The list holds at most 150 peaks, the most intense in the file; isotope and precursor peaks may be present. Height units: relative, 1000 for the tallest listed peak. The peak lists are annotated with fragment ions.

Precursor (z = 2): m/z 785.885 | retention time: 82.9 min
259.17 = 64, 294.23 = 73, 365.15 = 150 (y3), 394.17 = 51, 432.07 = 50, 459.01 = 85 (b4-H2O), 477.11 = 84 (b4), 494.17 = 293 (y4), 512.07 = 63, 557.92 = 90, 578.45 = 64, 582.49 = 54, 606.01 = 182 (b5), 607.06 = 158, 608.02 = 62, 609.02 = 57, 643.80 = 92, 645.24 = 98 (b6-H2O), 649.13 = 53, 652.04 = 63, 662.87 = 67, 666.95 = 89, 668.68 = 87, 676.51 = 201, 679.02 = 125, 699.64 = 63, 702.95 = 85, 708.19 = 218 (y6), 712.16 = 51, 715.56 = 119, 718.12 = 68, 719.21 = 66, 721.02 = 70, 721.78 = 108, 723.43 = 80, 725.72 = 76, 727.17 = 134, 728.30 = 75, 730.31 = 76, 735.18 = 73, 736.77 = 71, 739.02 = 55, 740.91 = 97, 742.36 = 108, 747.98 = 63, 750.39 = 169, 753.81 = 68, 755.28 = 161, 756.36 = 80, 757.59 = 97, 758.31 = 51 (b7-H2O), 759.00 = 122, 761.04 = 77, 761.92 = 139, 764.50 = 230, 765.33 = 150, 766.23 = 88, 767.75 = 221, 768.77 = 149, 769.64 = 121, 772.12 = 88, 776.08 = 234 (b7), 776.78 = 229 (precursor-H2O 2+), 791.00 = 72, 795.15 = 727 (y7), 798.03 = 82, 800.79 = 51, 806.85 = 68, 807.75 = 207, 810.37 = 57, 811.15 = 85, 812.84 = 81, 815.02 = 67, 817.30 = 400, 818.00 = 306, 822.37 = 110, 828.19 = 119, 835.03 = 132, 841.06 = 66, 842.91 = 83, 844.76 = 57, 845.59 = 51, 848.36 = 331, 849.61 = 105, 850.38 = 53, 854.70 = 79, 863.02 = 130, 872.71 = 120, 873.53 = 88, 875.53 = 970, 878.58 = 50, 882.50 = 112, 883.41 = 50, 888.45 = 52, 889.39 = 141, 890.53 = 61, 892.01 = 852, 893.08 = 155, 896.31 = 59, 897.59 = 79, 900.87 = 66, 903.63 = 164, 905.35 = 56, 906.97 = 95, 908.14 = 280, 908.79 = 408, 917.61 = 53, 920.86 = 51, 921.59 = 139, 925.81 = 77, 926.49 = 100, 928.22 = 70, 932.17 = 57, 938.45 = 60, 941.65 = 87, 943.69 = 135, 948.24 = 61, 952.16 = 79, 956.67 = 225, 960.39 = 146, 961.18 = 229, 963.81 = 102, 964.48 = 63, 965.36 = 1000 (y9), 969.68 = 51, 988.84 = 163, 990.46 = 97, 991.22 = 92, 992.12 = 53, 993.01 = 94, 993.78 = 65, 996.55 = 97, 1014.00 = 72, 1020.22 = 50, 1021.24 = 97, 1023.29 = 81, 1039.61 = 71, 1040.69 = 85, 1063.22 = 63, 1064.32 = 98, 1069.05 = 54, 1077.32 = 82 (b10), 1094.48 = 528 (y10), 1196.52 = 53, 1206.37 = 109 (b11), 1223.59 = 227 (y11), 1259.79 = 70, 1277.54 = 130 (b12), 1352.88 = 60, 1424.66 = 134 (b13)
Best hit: FAEEEGLSTLEAFK
Match probability: 0.99
Molecular formula: C71H107N15O25
Monoisotopic mass: 1569.7563 Da
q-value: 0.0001
Observed mass: 1569.755 Da
Residues the ladder does not order: F1-E3, G6-L7, T9-L10

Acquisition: Peptides were generated by digestion with trypsin. Fragmentation by CID; spectra measured on Orbitrap Fusion Lumos. Fragment masses are of low resolution, good to about 0.5 m/z.